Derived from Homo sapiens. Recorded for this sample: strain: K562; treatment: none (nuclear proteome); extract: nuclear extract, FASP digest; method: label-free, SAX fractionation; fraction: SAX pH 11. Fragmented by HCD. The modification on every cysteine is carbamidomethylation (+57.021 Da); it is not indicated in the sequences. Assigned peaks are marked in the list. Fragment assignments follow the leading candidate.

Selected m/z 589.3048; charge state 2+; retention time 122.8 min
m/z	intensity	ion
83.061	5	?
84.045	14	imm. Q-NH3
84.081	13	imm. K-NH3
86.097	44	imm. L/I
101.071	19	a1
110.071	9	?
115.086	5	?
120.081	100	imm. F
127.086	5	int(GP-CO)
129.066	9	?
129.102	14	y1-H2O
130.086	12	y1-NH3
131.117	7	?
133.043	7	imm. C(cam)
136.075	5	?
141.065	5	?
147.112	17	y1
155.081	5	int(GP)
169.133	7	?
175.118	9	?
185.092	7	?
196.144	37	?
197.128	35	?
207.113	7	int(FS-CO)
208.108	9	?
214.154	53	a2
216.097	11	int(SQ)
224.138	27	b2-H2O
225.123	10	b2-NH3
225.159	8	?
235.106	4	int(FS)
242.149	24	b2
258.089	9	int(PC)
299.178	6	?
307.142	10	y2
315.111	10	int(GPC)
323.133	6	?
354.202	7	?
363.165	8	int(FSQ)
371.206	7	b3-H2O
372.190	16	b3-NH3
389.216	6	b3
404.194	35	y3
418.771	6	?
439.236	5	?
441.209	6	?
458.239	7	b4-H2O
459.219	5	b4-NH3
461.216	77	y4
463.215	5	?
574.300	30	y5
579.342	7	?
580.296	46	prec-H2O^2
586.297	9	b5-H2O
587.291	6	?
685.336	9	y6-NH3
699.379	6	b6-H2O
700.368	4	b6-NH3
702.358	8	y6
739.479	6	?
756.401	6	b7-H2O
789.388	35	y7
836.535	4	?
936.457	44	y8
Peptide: QLFSQIGPCK
Match probability: 99%
Monoisotopic mass: 1176.5961 Da
Precursor neutral mass: 1176.595 Da
Order not shown by the fragments: Q1-L2